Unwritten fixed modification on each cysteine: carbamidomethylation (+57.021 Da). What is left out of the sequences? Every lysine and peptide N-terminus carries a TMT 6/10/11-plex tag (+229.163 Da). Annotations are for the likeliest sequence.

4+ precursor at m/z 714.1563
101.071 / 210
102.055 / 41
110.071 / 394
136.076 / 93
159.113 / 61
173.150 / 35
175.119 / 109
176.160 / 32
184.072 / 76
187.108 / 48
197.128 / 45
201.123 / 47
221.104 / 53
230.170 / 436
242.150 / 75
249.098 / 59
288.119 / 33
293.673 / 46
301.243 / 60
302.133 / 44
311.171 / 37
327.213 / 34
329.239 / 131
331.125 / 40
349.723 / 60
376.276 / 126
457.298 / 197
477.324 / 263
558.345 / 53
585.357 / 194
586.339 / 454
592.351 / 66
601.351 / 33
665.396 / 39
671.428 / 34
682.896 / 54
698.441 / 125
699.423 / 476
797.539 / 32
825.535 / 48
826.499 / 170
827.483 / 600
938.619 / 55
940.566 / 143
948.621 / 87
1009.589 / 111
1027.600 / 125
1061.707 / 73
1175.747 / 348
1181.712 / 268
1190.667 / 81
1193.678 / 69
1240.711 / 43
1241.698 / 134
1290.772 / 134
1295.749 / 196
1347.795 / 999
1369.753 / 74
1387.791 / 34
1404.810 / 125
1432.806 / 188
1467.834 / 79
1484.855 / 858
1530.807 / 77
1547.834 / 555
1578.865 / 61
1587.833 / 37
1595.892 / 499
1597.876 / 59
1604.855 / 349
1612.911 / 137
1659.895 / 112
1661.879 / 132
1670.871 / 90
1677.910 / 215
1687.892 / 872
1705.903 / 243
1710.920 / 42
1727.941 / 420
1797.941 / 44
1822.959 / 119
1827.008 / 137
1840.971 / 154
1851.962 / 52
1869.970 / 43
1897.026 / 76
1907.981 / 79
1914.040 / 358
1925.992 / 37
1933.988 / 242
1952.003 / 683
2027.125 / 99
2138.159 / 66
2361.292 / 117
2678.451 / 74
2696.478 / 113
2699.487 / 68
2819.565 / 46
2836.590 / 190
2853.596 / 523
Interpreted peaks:
imm. Q	101.071
imm. H	110.071
internal-SV-CO	159.113
internal-SV	187.108
internal-IS	201.123
cleaved tag	230.170
internal-LQ	242.150
a1	301.243
internal-SVD	302.133
b1	329.239
y1	376.276
b2	457.298
y2	477.324
a3	558.345
b3	586.339
y8-H2O^2	665.396
a4	671.428
b4	699.423
b5	827.483
b6	940.566
y4	948.621
b7-H2O	1009.589
b7	1027.600
y5	1061.707
y6	1175.747
b9	1241.698
y7	1290.772
y8	1347.795
b10	1369.753
y9-NH3	1467.834
y9	1484.855
y10-NH3	1595.892
y10	1612.911
y11-NH3	1710.920
y11	1727.941
y12	1827.008
y13-NH3	1897.026
y13	1914.040
y14	2027.125
y15-NH3	2138.159
precursor	2853.596
Peptide matches:
#1 VQQ(deam)LQISVDQHGDNLKNTK 80%
#2 VQQLQ(deam)ISVDQHGDNLKNTK 15%
Protein match: Keratin, type II cytoskeletal 4 (KRT4, P19013)
Residues: 334-352

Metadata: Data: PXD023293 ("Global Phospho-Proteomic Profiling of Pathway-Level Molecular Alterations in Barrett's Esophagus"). This one is from Homo sapiens. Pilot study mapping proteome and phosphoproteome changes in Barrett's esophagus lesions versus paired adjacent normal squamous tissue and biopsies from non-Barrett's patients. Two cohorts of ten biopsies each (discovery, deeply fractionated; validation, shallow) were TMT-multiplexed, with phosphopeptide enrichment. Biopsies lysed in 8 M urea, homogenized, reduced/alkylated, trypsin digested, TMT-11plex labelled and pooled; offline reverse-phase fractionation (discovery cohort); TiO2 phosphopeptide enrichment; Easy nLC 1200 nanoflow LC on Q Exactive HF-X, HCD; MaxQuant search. Sample conditions: material: esophageal biopsy; multiplexed: Barrett's esophagus, paired adjacent normal and non-Barrett's control biopsies. Proteolysis: trypsin. The instrument used was Q Exactive HF-X. Charge deconvolution was applied to those fragments whose charge was readable.